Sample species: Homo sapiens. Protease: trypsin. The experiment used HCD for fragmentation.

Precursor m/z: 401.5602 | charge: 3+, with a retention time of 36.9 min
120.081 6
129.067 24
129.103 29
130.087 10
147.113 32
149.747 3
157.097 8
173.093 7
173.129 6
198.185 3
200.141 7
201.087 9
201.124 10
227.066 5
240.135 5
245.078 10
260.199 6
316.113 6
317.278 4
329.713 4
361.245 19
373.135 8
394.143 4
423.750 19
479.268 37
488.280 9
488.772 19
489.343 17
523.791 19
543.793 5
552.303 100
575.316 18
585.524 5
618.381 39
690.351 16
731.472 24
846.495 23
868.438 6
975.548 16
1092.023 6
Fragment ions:
ion	m/z
internal GA	129.067
a2	129.103
y1-NH3	130.087
y1	147.113
b2	157.097
internal AE-CO	173.093
a3	200.141
internal AE	201.087
internal ED-H2O	227.066
internal ED	245.078
y2	260.199
internal AED	316.113
y3	361.245
internal GAED	373.135
y7^2	423.750
y8-H2O^2	479.268
y8^2	488.280
y4	489.343
y9^2	523.791
y10-NH3^2	543.793
y10^2	552.303
y5	618.381
y6	731.472
y7	846.495
y8	975.548
Proposed peptides:
- VGAEDIEKTIK: confident
Elemental formula: C52H91N13O19 | Bonds covered: 10 of 10 | Protein match: Tumor necrosis factor receptor superfamily member 11B (TNFRSF11B, O00300) | Organism: Homo sapiens | Neutral mass: 1201.659 Da | Residues the ladder does not order: none